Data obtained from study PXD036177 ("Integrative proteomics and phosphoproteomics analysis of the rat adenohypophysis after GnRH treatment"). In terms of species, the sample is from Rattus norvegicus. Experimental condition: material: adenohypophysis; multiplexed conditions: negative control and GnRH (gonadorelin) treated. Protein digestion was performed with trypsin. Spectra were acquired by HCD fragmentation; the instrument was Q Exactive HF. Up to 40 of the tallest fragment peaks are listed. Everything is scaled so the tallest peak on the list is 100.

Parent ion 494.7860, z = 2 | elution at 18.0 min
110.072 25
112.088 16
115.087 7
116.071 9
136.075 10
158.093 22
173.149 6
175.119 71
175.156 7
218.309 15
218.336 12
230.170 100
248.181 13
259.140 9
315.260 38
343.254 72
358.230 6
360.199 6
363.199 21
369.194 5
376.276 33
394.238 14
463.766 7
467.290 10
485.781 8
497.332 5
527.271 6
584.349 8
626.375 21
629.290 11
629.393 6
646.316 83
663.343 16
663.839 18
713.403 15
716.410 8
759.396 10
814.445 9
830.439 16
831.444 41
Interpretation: (+229.16)-LPGESTR
Conf.: confident
Could also be: none
Calculated monoisotopic mass: 987.5552 Da
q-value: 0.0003
Measured neutral mass: 987.557 Da
Order taken from the database: P2-G3
Peak labels:
m/z 112.088: imm(R-NH3)
m/z 158.093: y1-NH3
m/z 175.119: y1
m/z 230.170: intact tag
m/z 259.140: y2-NH3
m/z 315.260: a1
m/z 343.254: b1
m/z 363.199: y3
m/z 485.781: precursor-H2O++
m/z 497.332: b3
m/z 626.375: b4
m/z 629.290: y6-NH3
m/z 646.316: y6
m/z 713.403: b5
m/z 814.445: b6